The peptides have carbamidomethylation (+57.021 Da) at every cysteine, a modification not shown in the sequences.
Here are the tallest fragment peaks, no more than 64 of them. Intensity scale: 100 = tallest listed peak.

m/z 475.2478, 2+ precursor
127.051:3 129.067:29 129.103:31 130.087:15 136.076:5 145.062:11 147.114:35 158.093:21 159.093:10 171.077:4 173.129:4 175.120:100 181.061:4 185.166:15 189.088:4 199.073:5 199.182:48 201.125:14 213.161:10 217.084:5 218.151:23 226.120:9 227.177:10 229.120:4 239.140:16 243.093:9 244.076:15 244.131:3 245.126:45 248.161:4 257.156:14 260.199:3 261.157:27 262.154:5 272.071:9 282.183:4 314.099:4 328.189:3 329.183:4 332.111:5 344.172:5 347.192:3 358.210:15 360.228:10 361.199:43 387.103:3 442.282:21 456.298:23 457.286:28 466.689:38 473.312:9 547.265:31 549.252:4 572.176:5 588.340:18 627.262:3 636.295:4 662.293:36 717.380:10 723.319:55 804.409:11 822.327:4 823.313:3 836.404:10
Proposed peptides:
1) LLSSSDEAK, probability 99%
Mods: none; Formula: C39H68N10O17; Theoretical neutral mass: 948.4764 Da; Precursor mass error: +4.9 ppm; Source protein: Putative ankyrin (At2g03430, Q9ZQ79); Position in protein: 65-73; Precursor neutral mass: 948.481 Da; Order not fixed by the main ion series: S5-D6
Assigned peaks: {"y1-H2O+": 129.103, "y1-NH3+": 130.087, "y1+": 147.114, "a2+": 199.182, "y2-NH3+": 201.125, "y2+": 218.151, "b2+": 227.177, "int SDE-H2O": 314.099, "y3-H2O+": 329.183, "int SDE": 332.111, "y3+": 347.192, "y5+": 549.252, "y6+": 636.295, "y7+": 723.319, "y8+": 836.404}

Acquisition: Sample origin: Arabidopsis thaliana. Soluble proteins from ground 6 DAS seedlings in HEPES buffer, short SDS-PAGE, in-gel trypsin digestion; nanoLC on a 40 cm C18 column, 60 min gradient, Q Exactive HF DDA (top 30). Conditions of this sample: strain: Col-0; genotype: wild type; material: seedlings (cotyledons); treatment: lincomycin; time: 6 days after sowing; extract: soluble protein fraction. Enzyme: trypsin.